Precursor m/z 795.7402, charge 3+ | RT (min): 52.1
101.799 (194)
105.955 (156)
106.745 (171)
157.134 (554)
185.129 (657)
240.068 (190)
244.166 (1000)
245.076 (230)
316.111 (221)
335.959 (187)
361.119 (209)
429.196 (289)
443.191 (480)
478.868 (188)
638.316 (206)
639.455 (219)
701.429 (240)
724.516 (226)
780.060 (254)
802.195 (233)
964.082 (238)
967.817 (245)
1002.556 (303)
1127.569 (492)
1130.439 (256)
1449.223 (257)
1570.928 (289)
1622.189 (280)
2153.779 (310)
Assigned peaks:
ion	m/z
y2 +PK	244.17
y10	1127.57
b2 +LA	185.13
b4 +ED	429.20
a2	157.13
internal-AED	316.11
Leading candidate: LAEDIAGGLM(ox)VTAPAESDLRDPK (60%)
Precursor neutral mass: 2384.199 Da

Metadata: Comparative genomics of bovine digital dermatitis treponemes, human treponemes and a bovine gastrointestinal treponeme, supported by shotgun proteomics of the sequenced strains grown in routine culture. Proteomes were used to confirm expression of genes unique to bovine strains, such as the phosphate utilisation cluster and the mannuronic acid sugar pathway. Experimental condition: material: cell pellet. Digestion of the proteins employed trypsin. Instrument of acquisition: Q Exactive.